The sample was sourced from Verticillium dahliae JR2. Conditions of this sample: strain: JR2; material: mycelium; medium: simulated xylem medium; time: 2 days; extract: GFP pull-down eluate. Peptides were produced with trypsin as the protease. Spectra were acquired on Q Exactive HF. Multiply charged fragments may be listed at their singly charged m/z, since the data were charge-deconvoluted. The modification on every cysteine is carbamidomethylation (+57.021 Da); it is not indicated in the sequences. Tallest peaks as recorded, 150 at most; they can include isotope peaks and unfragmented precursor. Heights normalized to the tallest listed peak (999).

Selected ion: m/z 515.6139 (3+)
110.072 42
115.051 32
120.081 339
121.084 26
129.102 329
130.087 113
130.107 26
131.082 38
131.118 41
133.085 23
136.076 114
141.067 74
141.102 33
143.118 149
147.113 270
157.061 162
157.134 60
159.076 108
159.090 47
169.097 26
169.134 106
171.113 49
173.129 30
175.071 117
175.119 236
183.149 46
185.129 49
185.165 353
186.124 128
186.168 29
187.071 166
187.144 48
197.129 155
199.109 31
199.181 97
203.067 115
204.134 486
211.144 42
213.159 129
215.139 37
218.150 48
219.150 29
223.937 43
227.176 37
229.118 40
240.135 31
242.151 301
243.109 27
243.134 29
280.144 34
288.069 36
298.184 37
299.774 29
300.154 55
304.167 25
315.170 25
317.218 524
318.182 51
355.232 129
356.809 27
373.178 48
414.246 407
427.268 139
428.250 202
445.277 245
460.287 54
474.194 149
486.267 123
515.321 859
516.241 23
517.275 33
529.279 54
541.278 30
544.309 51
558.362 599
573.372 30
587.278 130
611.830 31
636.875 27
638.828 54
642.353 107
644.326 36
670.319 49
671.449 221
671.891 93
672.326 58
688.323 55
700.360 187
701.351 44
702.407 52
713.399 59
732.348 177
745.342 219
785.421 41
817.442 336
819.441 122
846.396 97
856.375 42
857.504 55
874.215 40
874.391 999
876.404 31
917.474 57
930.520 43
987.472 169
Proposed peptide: SDDRLTGEILQIGK [0.99]
Molecular formula: C65H113N19O24 | Theoretical neutral mass: 1543.8206 Da | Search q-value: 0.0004
Fragment assignments: 147.113 y1; 204.134 y2; 317.218 y3; 445.277 y4; 558.362 y5; 671.449 y6; 857.504 y8; 671.891 y12(2+); 203.067 b2; 474.194 b4; 587.278 b5; 688.323 b6; 745.342 b7; 373.178 b7(2+); 874.391 b8; 987.472 b9; 129.102 y1-H2O; 130.087 y1-NH3; 186.124 y2-H2O; 427.268 y4-H2O; 428.250 y4-NH3; 670.319 b6-H2O; 856.375 b8-H2O; 175.071 a2; 846.396 a8; 131.082 int(TG-CO); 141.067 int(TG-H2O); 143.118 int(IG-CO); 159.076 int(TG); 171.113 int(IG); 187.071 int(GE); 187.144 int(LT-CO); 197.129 int(LT-H2O); 199.181 int(IL-CO); 215.139 int(LT); 227.176 int(IL); 242.151 int(LQ); 243.134 int(EI); 300.154 int(GEI); 355.232 int(ILQ); 486.267 int(DRLT); 130.107 y1-H2O 13C